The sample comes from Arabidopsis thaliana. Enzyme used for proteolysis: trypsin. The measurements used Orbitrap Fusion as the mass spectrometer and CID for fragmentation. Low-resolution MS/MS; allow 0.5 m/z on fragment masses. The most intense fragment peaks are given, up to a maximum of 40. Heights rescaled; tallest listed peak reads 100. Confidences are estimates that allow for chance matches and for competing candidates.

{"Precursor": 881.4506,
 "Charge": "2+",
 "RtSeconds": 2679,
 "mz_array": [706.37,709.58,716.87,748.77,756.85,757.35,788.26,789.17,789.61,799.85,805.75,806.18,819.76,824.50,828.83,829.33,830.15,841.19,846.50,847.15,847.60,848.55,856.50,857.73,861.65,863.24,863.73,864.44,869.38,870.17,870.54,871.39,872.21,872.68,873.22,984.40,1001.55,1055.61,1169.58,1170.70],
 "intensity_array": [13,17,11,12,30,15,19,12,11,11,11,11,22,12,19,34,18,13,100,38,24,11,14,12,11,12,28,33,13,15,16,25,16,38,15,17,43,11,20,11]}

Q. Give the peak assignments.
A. 871.39 -> y7; 984.40 -> y8 +L; 1055.61 -> y9 +A; 1169.58 -> y10 +N; 872.68 -> p-H2O 2+; 872.21 -> y7 isotope; 1170.70 -> y10 isotope

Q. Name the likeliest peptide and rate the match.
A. YSTQLNALYNYGARK
Reliability: firm, 99%

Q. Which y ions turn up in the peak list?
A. y7, y8, y9 and y10.